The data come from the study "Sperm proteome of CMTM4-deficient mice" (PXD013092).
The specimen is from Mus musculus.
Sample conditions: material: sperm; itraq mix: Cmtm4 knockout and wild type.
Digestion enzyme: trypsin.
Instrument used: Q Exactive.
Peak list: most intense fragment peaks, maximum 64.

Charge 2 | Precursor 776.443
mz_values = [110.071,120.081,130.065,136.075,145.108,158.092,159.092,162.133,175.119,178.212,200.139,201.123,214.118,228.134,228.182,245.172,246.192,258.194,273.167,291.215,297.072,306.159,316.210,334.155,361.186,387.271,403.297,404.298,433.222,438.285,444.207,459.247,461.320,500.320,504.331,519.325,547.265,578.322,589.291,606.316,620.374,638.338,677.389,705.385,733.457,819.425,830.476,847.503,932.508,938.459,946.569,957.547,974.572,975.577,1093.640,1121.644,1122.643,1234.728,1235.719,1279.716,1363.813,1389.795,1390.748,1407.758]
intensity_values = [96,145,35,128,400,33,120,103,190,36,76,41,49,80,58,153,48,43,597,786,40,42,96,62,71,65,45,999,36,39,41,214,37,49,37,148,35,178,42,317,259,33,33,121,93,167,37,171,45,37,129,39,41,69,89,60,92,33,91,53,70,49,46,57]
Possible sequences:
1) [iTRAQ4plex]-QWFVNITDIK[iTRAQ4plex]	confident, 99%
Mods: an iTRAQ 4-plex tag on the N-terminus and an iTRAQ 4-plex tag on K10; Formula: C68[13C]6H114N16[15N]2O18; Explained intensity: 76%; Backbone bonds with an ion: 9 of 9; From protein: Isoleucine--tRNA ligase, mitochondrial (Iars2, Q8BIJ6); Protein positions: 480-489; Organism: Mus musculus; Residues whose order the peaks leave open: none
Fragment assignments:
m/z 291.215: y1
m/z 404.298: y2
m/z 519.325: y3
m/z 620.374: y4
m/z 733.457: y5
m/z 847.503: y6
m/z 946.569: y7
m/z 1093.640: y8
m/z 1279.716: y9
m/z 273.167: b1
m/z 459.247: b2
m/z 606.316: b3
m/z 705.385: b4
m/z 819.425: b5
m/z 932.508: b6
m/z 387.271: y2-NH3
m/z 830.476: y6-NH3
m/z 589.291: b3-NH3
m/z 245.172: a1
m/z 578.322: a3
m/z 677.389: a4
m/z 200.139: internal NI-CO
m/z 214.118: internal VN
m/z 228.134: internal NI
m/z 306.159: internal WF-CO
m/z 334.155: internal WF
m/z 361.186: internal FVN
m/z 433.222: internal WFV
m/z 444.207: internal NITD
m/z 547.265: internal WFVN
m/z 120.081: F immonium
m/z 159.092: W immonium
m/z 145.108: tag ion